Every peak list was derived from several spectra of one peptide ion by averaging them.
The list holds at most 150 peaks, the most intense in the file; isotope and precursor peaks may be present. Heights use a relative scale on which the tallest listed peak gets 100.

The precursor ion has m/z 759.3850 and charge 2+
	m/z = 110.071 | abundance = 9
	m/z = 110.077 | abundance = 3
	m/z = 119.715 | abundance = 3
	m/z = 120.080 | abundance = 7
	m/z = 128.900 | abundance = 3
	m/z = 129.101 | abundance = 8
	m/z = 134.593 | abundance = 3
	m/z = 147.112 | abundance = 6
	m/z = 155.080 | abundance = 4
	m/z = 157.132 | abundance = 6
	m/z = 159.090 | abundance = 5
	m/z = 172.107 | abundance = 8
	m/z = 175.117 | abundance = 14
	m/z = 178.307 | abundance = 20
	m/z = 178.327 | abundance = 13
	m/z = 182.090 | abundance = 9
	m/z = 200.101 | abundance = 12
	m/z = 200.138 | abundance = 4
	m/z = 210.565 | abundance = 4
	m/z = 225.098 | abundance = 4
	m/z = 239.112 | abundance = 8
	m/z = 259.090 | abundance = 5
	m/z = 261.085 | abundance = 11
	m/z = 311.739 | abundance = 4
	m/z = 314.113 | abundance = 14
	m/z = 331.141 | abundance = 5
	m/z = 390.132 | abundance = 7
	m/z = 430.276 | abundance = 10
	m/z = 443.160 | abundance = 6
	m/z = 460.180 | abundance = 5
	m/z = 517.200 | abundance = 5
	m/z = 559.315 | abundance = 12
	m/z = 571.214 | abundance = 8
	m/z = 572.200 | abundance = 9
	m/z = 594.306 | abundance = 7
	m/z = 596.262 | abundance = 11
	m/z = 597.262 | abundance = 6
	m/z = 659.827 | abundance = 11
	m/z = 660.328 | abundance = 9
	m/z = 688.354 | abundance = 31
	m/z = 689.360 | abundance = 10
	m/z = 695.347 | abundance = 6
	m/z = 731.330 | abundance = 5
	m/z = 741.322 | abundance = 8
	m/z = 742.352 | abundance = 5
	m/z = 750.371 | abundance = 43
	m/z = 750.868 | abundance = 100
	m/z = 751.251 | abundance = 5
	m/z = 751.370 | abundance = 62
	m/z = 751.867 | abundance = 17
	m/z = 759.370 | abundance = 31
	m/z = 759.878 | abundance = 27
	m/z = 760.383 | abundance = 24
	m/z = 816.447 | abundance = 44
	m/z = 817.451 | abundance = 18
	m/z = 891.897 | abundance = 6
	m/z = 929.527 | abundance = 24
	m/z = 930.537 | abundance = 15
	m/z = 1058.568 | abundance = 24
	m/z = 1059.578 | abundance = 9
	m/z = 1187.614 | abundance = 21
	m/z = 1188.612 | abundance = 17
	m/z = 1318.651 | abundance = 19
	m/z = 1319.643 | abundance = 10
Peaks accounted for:
175.117,y1
430.276,y4
559.315,y5
688.354,y6
816.447,y7
929.527,y8
1058.568,y9
1187.614,y10
594.306,y10^2
1318.651,y11
659.827,y11^2
695.347,y12^2
200.101,b2
331.141,b3
460.180,b4
182.090,b2-18
314.113,b3-17
571.214,b5-18
572.200,b5-17
172.107,a2
750.371,prec-18^2
750.868,prec-17^2
759.370,prec^2
259.090,internal EE
261.085,internal ME
390.132,internal MEE
660.328,y11^2 isotope
689.360,y6 isotope
751.370,prec-17^2 isotope
751.867,prec-17^2 2nd isotope
759.878,prec^2 isotope
760.383,prec^2 2nd isotope
817.451,y7 isotope
930.537,y8 isotope
1059.578,y9 isotope
1188.612,y10 isotope
1319.643,y11 isotope
Peptide: QAMEEIKEELAAR
How sure: 99%
Lower-ranked matches: n/a
Modifications: none; Theoretical neutral mass: 1516.7555 Da; Share of listed intensity explained: 81%; Cleavages seen: 10 of 12; Protein match: UvrABC system protein B (uvrB, P0A8F8); Protein positions: 258-270

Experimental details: Taxon: Escherichia coli. The fragmentation method was HCD.